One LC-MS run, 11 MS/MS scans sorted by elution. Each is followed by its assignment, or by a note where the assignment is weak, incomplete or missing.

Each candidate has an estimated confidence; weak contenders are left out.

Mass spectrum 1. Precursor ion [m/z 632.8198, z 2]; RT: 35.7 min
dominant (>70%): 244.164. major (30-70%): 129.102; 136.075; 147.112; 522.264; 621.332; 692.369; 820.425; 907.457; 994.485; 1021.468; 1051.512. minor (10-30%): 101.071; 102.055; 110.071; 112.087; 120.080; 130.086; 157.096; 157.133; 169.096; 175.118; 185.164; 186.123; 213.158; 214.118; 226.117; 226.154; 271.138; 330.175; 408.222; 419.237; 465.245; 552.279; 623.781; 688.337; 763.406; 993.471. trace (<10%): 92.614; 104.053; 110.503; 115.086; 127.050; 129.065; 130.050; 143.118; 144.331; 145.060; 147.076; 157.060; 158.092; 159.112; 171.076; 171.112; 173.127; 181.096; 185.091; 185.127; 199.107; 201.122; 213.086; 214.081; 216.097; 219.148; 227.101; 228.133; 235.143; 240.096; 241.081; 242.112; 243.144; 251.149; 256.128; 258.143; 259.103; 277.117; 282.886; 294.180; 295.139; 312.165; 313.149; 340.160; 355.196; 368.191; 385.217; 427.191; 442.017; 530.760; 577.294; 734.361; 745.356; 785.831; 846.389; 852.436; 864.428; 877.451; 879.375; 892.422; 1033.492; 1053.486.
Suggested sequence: GGVGSSGAAVGGGGFK (firm, 99%)
Theoretical neutral mass: 1263.6208 Da
Explained intensity: 40%
Bond coverage: 12 of 15
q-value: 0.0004
From protein: Keratin, type II cytoskeletal 8-like (LOC115583920, A0A671XHD7)
Position in protein: 77-92
Stretches of unproven order: G1-V3
Assignments: 120.080 [imm F]; 129.102 [y1-H2O+]; 130.086 [y1-NH3+]; 147.112 [y1+]; 186.123 [a3+]; 214.118 [b3+]; 216.097 [int(SGA)]; 228.133 [int(AVG)]; 243.144 [a4+]; 271.138 [b4+]; 294.180 [y2+]; 340.160 [b5-H2O+]; 408.222 [y4+]; 427.191 [b6-H2O+]; 465.245 [y5+]; 522.264 [y6+]; 621.332 [y7+]; 692.369 [y8+]; 763.406 [y9+]; 820.425 [y10+]; 907.457 [y11+]; 994.485 [y12+]; 1033.492 [y13-H2O+]; 1051.512 [y13+]

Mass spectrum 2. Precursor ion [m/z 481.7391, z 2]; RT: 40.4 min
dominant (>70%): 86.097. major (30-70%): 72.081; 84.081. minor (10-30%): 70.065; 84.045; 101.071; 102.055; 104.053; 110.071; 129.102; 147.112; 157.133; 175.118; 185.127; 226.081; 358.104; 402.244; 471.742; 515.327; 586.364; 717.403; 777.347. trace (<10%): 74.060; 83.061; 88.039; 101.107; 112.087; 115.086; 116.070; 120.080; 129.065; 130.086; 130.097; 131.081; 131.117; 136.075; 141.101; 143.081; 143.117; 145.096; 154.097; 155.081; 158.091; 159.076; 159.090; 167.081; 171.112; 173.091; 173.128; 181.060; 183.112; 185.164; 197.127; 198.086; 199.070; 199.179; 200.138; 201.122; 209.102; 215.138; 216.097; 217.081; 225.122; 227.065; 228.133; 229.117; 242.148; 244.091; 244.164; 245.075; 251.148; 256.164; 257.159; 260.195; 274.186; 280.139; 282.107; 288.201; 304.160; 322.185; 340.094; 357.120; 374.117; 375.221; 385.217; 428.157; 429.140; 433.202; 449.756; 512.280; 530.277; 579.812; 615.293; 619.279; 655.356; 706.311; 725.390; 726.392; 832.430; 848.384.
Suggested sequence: LAASWEER selected as M+1 (firm, 99%)
Theoretical neutral mass: 960.4665 Da
Explained intensity: 32%
Bond coverage: 7 of 7
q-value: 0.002
From protein: Spectrin beta chain (SPTBN2, A0A671YL46)
Position in protein: 2067-2074
Stretches of unproven order: none
Assignments: 84.045 [imm E-H2O]; 86.097 [imm L/I]; 102.055 [imm E]; 112.087 [imm R-NH3]; 157.133 [a2+]; 158.091 [y1-NH3+]; 159.090 [imm W]; 175.118 [y1+]; 185.127 [b2+]; 256.164 [b3+]; 304.160 [y2+]; 433.202 [y3+]; 619.279 [y4+]; 706.311 [y5+]; 777.347 [y6+]; 848.384 [y7+]

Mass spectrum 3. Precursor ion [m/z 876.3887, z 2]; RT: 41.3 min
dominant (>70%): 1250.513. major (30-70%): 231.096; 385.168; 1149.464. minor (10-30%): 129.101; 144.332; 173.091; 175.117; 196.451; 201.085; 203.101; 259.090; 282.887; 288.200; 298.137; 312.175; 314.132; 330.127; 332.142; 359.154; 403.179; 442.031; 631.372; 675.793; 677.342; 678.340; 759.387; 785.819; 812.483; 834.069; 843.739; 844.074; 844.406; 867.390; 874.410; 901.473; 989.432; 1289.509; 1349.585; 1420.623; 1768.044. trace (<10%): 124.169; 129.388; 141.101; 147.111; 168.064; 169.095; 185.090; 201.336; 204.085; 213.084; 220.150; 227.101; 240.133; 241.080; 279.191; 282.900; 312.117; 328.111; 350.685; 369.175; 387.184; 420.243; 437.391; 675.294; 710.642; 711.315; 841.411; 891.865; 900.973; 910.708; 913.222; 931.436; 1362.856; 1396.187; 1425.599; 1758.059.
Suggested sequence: TETAVTC[Carbamidomethyl]DDSFNVHR (firm, 99%)
Theoretical neutral mass: 1750.7581 Da
Explained intensity: 40%
Bond coverage: 10 of 14
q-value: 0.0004
From protein: SUEL-type lectin domain-containing protein (LOC115584335, A0A671TZP2)
Position in protein: 26-40
Stretches of unproven order: T1-E2, S10-V13
Assignments: 175.117 [y1+]; 203.101 [a2+]; 213.084 [b2-H2O+]; 231.096 [b2+]; 312.175 [y2+]; 314.132 [b3-H2O+]; 332.142 [b3+]; 385.168 [b4-H2O+]; 403.179 [b4+]; 675.294 [y11++]; 675.793 [y11++ M+1]; 759.387 [y6+]; 874.410 [y7+]; 989.432 [y8+]; 1149.464 [y9+]; 1250.513 [y10+]; 1349.585 [y11+]; 1420.623 [y12+]

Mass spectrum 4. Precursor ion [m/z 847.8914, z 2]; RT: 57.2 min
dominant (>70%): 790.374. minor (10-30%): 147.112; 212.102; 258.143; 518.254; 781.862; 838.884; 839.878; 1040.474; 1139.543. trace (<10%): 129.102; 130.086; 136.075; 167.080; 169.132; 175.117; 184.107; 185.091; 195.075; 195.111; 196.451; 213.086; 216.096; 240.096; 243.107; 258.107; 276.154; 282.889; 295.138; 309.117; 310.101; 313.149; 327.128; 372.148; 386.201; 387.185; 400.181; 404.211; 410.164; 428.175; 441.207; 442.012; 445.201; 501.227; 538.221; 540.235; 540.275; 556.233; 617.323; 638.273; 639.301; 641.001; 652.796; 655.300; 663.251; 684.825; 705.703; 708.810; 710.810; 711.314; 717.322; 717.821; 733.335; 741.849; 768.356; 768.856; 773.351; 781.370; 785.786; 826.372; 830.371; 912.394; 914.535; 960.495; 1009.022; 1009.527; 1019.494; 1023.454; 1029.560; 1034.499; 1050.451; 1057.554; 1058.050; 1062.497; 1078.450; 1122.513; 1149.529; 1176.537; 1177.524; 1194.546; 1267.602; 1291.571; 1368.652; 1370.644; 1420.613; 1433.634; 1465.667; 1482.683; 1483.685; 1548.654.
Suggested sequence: unknown

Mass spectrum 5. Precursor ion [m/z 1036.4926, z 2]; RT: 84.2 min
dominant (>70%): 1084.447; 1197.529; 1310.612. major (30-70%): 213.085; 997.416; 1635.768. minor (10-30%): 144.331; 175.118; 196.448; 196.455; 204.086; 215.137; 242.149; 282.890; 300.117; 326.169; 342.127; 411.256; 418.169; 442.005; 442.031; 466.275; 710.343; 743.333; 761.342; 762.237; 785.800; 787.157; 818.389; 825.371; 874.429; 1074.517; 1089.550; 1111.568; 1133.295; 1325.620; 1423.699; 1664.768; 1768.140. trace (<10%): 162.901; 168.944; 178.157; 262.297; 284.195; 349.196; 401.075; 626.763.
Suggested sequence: FGGSSPDIILSGDDEDYKR selected as M+1 (firm, 99%)
Theoretical neutral mass: 2069.9542 Da
Explained intensity: 60%
Bond coverage: 10 of 18
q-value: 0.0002
From protein: AHNAK nucleoprotein (AHNAK, A0A671VWS5)
Position in protein: 51-69
Stretches of unproven order: F1-S5, P6-D7, G12-D13, E15-D16, Y17-K18
Assignments: 175.118 [y1+]; 213.085 [int(PD)]; 300.117 [int(SPD)]; 326.169 [int(PDI)]; 418.169 [b5-H2O+]; 466.275 [y3+]; 710.343 [y5+]; 743.333 [b8-H2O+]; 761.342 [b8+]; 818.389 [y14++]; 825.371 [y6+]; 874.429 [b9+]; 997.416 [y8+]; 1084.447 [y9+]; 1197.529 [y10+]; 1310.612 [y11+]; 1423.699 [y12+]; 1635.768 [y14+]

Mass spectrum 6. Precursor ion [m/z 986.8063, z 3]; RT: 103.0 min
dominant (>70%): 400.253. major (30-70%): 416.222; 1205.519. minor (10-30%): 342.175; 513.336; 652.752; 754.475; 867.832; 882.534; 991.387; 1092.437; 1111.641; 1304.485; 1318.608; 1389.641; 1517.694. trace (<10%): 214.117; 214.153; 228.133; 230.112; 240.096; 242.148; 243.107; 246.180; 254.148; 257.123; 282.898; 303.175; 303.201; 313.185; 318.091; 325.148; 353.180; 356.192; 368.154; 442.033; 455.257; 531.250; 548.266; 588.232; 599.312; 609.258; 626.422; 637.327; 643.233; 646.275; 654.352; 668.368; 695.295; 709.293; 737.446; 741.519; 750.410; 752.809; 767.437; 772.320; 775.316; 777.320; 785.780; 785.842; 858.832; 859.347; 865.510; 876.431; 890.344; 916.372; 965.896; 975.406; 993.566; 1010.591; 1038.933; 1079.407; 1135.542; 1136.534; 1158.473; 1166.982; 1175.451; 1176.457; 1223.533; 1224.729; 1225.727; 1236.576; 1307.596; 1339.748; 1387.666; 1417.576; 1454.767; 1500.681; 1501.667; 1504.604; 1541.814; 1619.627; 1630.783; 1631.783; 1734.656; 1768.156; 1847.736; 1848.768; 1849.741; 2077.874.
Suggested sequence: PSTGEHYSGGSDELSDDITQQQLLPGVK (firm, 99%)
Theoretical neutral mass: 2957.3890 Da
Explained intensity: 50%
Bond coverage: 20 of 27
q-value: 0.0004
From protein: Transcription elongation factor SPT5 (SUPT5H, A0A671TUX4)
Position in protein: 149-176
Stretches of unproven order: P1-S2, T3-H6, G10-D12, V27-K28
Assignments: 214.153 [int(QL-CO)]; 230.112 [int(TQ)]; 242.148 [int(QL)]; 246.180 [y2+]; 254.148 [int(PGV)]; 257.123 [int(QQ)]; 303.201 [y3+]; 318.091 [int(SDD)]; 325.148 [b4-H2O+]; 400.253 [y4+]; 513.336 [y5+]; 588.232 [b12++]; 609.258 [b6+]; 626.422 [y6+]; 652.752 [b13++]; 709.293 [b14++]; 737.446 [y7-NH3+]; 752.809 [b15++]; 754.475 [y7+]; 772.320 [b7+]; 858.832 [b17-H2O++]; 859.347 [b8+]; 865.510 [y8-NH3+]; 867.832 [b17++]; 882.534 [y8+]; 916.372 [b9+]; 965.896 [b19-H2O++]; 993.566 [y9-NH3+]; 1010.591 [y9+]; 1038.933 [b20++]; 1111.641 [y10+]; 1158.473 [b22-NH3++]; 1166.982 [b22++]; 1175.451 [b12+]; 1176.457 [b12+ M+1]; 1223.533 [b23++]; 1224.729 [y11+]; 1225.727 [y11+ M+1]; 1304.485 [b13+]; 1339.748 [y12+]; 1387.666 [y26++]; 1417.576 [b14+]; 1454.767 [y13+]; 1504.604 [b15+]; 1541.814 [y14+]; 1619.627 [b16+]; 1734.656 [b17+]; 1847.736 [b18+]

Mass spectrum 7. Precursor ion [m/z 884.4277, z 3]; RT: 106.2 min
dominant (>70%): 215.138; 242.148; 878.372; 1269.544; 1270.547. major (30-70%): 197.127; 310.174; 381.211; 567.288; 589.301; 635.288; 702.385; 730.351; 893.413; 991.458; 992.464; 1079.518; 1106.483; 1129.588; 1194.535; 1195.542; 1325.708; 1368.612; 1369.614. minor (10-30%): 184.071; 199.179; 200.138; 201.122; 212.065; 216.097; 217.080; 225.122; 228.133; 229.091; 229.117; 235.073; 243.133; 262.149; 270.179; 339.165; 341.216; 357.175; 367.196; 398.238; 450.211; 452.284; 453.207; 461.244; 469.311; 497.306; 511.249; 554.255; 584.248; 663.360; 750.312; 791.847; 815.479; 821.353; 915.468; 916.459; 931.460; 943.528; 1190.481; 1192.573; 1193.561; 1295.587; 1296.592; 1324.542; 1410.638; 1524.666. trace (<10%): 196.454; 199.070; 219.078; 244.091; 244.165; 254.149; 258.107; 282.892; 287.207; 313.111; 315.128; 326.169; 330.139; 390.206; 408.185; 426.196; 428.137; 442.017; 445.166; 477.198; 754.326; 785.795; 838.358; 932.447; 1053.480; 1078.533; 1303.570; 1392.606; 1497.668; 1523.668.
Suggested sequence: VESETSTFADQEPVGEQLIQAQSR selected as M+2 (good, 90%)
Theoretical neutral mass: 2648.2566 Da
Explained intensity: 14%
Bond coverage: 9 of 23
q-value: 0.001
From protein: Dystonin (DST, A0A671WQE1)
Position in protein: 4424-4447
Stretches of unproven order: V1-E2, S3-E12, P13-V14, G15-E16, Q17-L18, S23-R24
Assignments: 201.122 [a2+]; 229.117 [b2+]; 262.149 [y2+]; 390.206 [y3+]; 461.244 [y4+]; 589.301 [y5+]; 663.360 [y12++]; 702.385 [y6+]; 943.528 [y8+]; 1129.588 [y10+]; 1324.542 [b12+]; 1325.708 [y12+]

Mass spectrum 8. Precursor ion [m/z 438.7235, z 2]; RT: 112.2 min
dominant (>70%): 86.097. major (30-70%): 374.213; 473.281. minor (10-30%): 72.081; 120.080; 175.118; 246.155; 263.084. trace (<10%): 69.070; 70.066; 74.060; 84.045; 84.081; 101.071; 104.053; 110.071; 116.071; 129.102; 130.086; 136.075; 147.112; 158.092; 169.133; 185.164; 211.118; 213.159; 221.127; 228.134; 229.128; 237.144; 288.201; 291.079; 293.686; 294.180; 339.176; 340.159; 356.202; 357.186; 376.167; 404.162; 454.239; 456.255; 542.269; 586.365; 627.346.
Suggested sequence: C[Pyro-carbamidomethyl]FIVQAR (fair, 75%); else other (speculative, 25%)
Assignments: 72.081 [imm V]; 84.045 [imm Q-NH3]; 86.097 [imm L/I]; 101.071 [imm Q]; 120.080 [imm F]; 158.092 [y1-NH3+]; 175.118 [y1+]; 185.164 [int(IV-CO)]; 213.159 [int(IV)]; 228.134 [int(VQ)]; 229.128 [y2-NH3+]; 237.144 [y4++]; 246.155 [y2+]; 263.084 [a2+]; 291.079 [b2+]; 293.686 [y5++]; 356.202 [y3-H2O+]; 357.186 [y3-NH3+]; 374.213 [y3+]; 376.167 [a3+]; 404.162 [b3+]; 456.255 [y4-NH3+]; 473.281 [y4+]; 586.365 [y5+]

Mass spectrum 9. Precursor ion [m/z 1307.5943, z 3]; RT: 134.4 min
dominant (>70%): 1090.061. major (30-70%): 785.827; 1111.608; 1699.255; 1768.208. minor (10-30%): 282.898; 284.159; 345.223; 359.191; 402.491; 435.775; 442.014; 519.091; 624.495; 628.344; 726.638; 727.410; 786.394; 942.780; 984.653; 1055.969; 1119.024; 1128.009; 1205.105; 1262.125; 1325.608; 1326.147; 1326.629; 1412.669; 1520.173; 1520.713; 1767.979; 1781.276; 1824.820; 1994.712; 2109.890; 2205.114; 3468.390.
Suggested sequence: TAVSYDEDEEEEDEVPMRPGSAGGAWPVSTPLGDIGR selected as M+2 (tentative, 60%); else other (tentative, 40%)
Assignments: 284.159 [int(PVS)]; 345.223 [y3+]; 359.191 [b4+]; 727.410 [y7+]; 1090.061 [y22++]; 1111.608 [y11+]; 1326.147 [y26++]; 1699.255 [y32++]

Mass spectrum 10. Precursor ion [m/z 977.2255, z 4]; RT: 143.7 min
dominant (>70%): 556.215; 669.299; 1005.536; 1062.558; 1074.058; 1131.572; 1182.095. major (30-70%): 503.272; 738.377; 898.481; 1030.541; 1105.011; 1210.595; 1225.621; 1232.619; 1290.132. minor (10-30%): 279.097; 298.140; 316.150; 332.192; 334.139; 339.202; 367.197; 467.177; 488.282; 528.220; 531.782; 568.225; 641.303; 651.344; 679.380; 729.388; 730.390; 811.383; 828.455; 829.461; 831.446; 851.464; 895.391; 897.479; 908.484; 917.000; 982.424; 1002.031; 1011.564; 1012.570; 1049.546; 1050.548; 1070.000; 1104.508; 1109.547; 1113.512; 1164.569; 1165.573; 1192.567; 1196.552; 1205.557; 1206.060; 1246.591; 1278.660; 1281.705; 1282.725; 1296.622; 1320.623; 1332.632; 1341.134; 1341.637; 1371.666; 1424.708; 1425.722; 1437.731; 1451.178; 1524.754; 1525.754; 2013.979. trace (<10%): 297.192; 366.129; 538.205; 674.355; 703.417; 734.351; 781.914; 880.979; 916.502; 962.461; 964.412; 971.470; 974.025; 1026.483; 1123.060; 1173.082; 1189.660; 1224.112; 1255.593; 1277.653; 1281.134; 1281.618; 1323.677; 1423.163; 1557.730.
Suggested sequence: YN[Ammonia-loss]GTHIPESPLQFYVNHASSPSVTAYGPGLSYGVANK (fair, 70%); else other (speculative, 30%)
Assignments: 332.192 [y3+]; 339.202 [int(PLQ)]; 488.282 [y5+]; 503.272 [y10++]; 528.220 [a5+]; 531.782 [y11++]; 538.205 [b5-H2O+]; 556.215 [b5+]; 641.303 [a6+]; 651.344 [y6+]; 669.299 [b6+]; 734.351 [b13++]; 738.377 [y7+]; 851.464 [y8+]; 895.391 [b8+]; 908.484 [y9+]; 964.412 [b9-H2O+]; 982.424 [b9+]; 1005.536 [y10+]; 1026.483 [b18++]; 1062.558 [y11+]; 1070.000 [b19++]; 1104.508 [b20-H2O++]; 1105.011 [b20-NH3++]; 1113.512 [b20++]; 1164.569 [a11+]; 1165.573 [a11+ M+1]; 1192.567 [b11+]; 1196.552 [b22-H2O++]; 1205.557 [b22++]; 1206.060 [b22++ M+1]; 1225.621 [y12+]; 1296.622 [b24-H2O++]; 1320.623 [b12+]; 1332.632 [b25-NH3++]; 1341.134 [b25++]; 1341.637 [b25++ M+1]; 1451.178 [b27++]

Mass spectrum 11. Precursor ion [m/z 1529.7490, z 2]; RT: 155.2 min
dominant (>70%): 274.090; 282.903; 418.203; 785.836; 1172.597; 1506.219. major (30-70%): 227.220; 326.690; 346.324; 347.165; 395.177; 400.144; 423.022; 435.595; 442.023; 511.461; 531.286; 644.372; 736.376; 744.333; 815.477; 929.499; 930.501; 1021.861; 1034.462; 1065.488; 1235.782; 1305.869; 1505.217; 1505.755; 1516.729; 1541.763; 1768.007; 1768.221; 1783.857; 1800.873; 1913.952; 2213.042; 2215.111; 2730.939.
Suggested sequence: SANMLAQETAQLEEQLQ[Deamidated]GWGEVILAGDR (tentative, 50%); else SANMLAQETAQLEEQ[Deamidated]LQGWGEVILAGDR (tentative, 40%)
From protein: ADP-ribosylation factor-like 6 interacting protein 1 (ARL6IP1, A0A671XQU7)
Position in protein: 8-35
Assignments (first sequence): 347.165 [y3+]; 418.203 [y4+]; 531.286 [y5+]; 644.372 [y6+]; 929.499 [y9+]; 1172.597 [y11+]; 1783.857 [y16-NH3+]; 1800.873 [y16+]; 1913.952 [y17+]

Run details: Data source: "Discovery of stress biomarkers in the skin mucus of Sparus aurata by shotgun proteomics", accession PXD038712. The sample is from Sparus aurata. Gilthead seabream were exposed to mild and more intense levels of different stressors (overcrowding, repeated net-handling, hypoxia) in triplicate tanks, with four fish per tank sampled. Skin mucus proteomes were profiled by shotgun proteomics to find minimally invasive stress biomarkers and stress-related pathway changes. Recorded for this sample: material: skin mucus; treatment: repeated net-handling. The digesting enzyme was trypsin. For these measurements the instrument was Q Exactive.